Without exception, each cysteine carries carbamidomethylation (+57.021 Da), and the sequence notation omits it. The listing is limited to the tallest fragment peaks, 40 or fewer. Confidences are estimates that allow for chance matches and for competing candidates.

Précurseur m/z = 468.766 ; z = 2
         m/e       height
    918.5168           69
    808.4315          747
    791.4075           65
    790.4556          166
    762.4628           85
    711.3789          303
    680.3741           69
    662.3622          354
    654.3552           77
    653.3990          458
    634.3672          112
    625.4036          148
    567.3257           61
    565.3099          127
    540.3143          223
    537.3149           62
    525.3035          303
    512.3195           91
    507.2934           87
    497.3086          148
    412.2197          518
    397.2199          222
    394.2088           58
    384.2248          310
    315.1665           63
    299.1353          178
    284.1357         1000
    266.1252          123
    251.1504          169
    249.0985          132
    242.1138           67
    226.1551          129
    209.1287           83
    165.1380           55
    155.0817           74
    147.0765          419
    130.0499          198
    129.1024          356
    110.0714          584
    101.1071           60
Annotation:
147.0765,y1
284.1357,y2
397.2199,y3
567.3257,y5
654.3552,y6
711.3789,y7
808.4315,y8
226.1551,b2
540.3143,b6
653.3990,b7
790.4556,b8
130.0499,y1-NH3
266.1252,y2-H2O
791.4075,y8-NH3
209.1287,b2-NH3
101.1071,a1
512.3195,a6
625.4036,a7
762.4628,a8
155.0817,int PG
242.1138,int PGS
251.1504,int IH
299.1353,int PGSG
315.1665,int GSGI
412.2197,int PGSGI
525.3035,int PGSGII
110.0714,immonium H
Candidate: KPGSGIIHQ
Chance of being right: 99%
Other candidates: none in contention
Mods: none
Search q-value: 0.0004
Protein match: Probable aconitate hydratase, mitochondrial (aco-2, P34455)
Residues: 164-172
Precursor neutral mass: 935.517 Da
Order taken from the database: G5-I6

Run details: The biological source of the sample is Caenorhabditis elegans. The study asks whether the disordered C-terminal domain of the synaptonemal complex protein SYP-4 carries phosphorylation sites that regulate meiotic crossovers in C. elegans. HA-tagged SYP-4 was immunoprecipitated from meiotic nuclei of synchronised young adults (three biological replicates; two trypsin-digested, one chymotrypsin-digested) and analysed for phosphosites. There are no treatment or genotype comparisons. Cleaved with chymotrypsin.